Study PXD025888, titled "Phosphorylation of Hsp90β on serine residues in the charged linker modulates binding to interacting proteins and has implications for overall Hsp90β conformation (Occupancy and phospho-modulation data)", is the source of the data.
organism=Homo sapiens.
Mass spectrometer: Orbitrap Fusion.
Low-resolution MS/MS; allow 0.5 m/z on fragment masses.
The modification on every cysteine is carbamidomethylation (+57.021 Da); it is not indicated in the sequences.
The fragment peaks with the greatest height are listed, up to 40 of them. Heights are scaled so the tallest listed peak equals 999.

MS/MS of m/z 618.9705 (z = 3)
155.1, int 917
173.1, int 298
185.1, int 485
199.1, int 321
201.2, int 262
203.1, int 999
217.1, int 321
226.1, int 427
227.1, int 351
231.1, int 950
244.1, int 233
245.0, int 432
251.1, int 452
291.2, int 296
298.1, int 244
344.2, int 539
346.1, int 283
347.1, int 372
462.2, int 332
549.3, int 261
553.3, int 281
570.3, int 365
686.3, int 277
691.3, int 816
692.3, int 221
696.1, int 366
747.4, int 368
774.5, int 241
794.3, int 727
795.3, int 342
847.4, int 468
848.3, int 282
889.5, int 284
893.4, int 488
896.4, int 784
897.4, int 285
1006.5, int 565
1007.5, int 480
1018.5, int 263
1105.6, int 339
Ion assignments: y1 = 155.1, y2 = 291.2, y6 = 774.5, y7 = 889.5, y8 = 1018.5, y9 = 1105.6, y9++ = 553.3, y11+++ = 462.2, b2 = 245.0, b3 = 344.2, a2 = 217.1
Best hit: EDVQDYSEDLQEIK[Label:13C(6)15N(2)]K[Label:13C(6)15N(2)]
P(correct): 0.99
Modified residues: a heavy SILAC label on K14 and a heavy SILAC label on K15 | Elemental formula: C66[13C]12H123N15[15N]4O32 | Mass error: +1.7 ppm | Intensity explained: 25% | Cleavages seen: 9 of 14 | Protein: Mitochondrial proton/calcium exchanger protein (LETM1, O95202) | Protein's organism: Homo sapiens | Residues whose order the peaks leave open: E1-D2, D5-Y6, L10-I13